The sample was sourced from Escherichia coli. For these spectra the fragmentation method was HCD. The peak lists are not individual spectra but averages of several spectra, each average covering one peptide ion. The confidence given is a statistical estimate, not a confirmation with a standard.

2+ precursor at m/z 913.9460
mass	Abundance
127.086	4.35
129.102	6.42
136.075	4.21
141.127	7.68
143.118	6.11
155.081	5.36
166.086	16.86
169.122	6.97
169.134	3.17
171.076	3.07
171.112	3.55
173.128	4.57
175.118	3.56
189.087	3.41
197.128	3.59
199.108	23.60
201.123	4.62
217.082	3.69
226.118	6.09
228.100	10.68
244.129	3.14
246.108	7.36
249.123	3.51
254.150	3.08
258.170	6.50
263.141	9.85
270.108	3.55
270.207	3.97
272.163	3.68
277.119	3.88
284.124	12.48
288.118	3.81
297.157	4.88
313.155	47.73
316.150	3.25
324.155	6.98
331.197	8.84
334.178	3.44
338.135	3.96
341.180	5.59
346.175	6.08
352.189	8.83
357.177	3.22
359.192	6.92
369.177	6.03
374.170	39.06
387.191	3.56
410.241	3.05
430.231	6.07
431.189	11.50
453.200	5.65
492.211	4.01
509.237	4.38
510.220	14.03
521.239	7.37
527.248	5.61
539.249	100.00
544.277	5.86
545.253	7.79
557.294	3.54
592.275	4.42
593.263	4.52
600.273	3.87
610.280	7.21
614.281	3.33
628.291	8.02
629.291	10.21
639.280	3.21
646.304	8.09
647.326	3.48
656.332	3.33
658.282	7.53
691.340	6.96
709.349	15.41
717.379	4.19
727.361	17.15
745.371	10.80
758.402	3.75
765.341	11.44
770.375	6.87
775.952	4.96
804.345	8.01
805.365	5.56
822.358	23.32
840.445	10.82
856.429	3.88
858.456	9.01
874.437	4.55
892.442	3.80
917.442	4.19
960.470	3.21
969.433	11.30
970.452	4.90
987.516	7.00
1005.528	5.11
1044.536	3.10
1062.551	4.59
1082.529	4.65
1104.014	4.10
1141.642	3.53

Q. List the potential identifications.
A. STGIADTVLFGPEPEFF
Confidence in the match: confident

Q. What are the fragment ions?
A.
internal GP-CO: 127.09
internal GI-CO: 143.12
internal GP: 155.08
y1: 166.09
b2-H2O: 171.08
internal GI: 171.11
internal TV-CO: 173.13
b2: 189.09
internal TV: 201.12
internal DT: 217.08
b3-H2O: 228.10
b3: 246.11
internal EF-CO: 249.12
internal TGI-H2O: 254.15
internal ADT-H2O: 270.11
internal TGI: 272.16
internal EF: 277.12
internal GPE: 284.12
internal ADT: 288.12
y2: 313.16
internal DTV: 316.15
internal PEP: 324.16
a4: 331.20
b4-H2O: 341.18
internal GIAD: 357.18
b4: 359.19
internal PEF: 374.17
internal ADTV: 387.19
b5: 430.23
internal FGPE: 431.19
internal PEPE: 453.20
y4-H2O: 521.24
b6-H2O: 527.25
y4: 539.25
b6: 545.25
internal PEPEF: 600.27
b7-H2O: 628.29
b7: 646.30
a8: 717.38
b8-H2O: 727.36
b8: 745.37
y6: 765.34
y7: 822.36
b9-H2O: 840.45
b9: 858.46
y8: 969.43
y8 isotope: 970.45
b10-H2O: 987.52
b10: 1005.53
b11-H2O: 1044.54
b11: 1062.55
y9: 1082.53

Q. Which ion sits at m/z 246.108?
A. Identity of m/z 246.108: b3 - the first 3 residues (STG), charge 1+.